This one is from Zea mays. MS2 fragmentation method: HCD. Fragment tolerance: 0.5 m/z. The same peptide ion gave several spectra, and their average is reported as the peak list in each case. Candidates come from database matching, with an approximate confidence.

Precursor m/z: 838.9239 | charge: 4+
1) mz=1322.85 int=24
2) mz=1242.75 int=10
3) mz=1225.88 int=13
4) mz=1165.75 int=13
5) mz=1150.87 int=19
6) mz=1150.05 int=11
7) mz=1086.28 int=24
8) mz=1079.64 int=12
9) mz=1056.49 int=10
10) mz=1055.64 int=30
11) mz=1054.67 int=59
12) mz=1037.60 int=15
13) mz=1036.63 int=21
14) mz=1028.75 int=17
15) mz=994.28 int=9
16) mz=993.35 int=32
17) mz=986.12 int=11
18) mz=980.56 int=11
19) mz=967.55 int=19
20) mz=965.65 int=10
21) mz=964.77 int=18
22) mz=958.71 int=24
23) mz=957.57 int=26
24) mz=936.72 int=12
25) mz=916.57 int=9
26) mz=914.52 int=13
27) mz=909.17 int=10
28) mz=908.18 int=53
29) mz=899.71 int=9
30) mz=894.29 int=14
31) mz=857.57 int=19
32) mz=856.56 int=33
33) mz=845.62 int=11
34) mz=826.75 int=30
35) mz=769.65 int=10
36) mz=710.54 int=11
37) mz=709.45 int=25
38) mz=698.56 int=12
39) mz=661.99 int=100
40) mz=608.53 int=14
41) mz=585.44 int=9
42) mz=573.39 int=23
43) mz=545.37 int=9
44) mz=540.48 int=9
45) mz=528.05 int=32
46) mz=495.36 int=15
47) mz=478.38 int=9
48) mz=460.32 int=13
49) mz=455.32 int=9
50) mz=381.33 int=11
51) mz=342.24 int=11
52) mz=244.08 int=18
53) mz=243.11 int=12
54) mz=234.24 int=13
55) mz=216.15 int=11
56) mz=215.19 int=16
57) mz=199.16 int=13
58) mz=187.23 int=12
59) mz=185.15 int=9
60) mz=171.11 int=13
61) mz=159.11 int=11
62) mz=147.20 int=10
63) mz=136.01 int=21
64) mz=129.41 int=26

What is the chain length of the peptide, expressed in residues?
The peptide has 29 residues.

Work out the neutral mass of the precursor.
Evaluating 4 × (m/z − 1.00728) gives 3351.666 Da.

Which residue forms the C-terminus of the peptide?
The residue is lysine (K).

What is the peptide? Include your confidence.
SKEDLPDELIFHINYLGADQPTFTLNFSK (confidence 0.99)

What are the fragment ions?
- y1, 147.20
- b2-NH3, 199.16
- y2, 234.24
- y3, 381.33
- b4, 460.32
- y4, 495.36
- y9++, 528.05
- b5, 573.39
- y5, 608.53
- y6, 709.45
- y6 isotope, 710.54
- b13++, 769.65
- b14++, 826.75
- y7, 856.56
- y7 isotope, 857.57
- b15++, 908.18
- b8, 914.52
- y8, 957.57
- b16++, 964.77
- b17++, 993.35
- b18++, 1028.75
- y9-H2O, 1036.63
- y9, 1054.67
- y9 isotope, 1055.64
- b19++, 1086.28
- b20++, 1150.05
- b23++, 1322.85